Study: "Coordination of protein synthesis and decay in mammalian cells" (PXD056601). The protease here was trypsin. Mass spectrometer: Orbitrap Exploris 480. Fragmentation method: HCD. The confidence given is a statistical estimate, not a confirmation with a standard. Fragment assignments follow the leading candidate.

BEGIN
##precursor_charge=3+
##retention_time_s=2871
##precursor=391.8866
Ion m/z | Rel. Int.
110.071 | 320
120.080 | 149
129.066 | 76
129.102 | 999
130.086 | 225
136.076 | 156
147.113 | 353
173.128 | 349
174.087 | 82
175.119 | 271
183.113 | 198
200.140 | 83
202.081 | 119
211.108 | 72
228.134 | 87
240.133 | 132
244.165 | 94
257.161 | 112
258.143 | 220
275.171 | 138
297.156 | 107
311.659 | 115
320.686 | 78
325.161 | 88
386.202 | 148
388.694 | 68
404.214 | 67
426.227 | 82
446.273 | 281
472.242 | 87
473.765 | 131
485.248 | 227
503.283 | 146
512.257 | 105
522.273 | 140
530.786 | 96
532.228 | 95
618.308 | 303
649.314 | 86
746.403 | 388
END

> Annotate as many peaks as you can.
147.11 is y1; 275.17 is y2; 404.21 is y3; 503.28 is y4; 618.31 is y5; 746.40 is y6; 473.77 is y8++; 530.79 is y9++; 228.13 is b2; 129.10 is y1-H2O; 130.09 is y1-NH3; 257.16 is y2-H2O; 258.14 is y2-NH3; 386.20 is y3-H2O; 522.27 is y9-NH3++; 211.11 is b2-NH3; 297.16 is b3-H2O; 200.14 is a2; 472.24 is internal KDVE

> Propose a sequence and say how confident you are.
LNSIKDVEQK (0.99)

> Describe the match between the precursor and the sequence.
The calculated m/z is 391.8873, so the error is -1.8 ppm.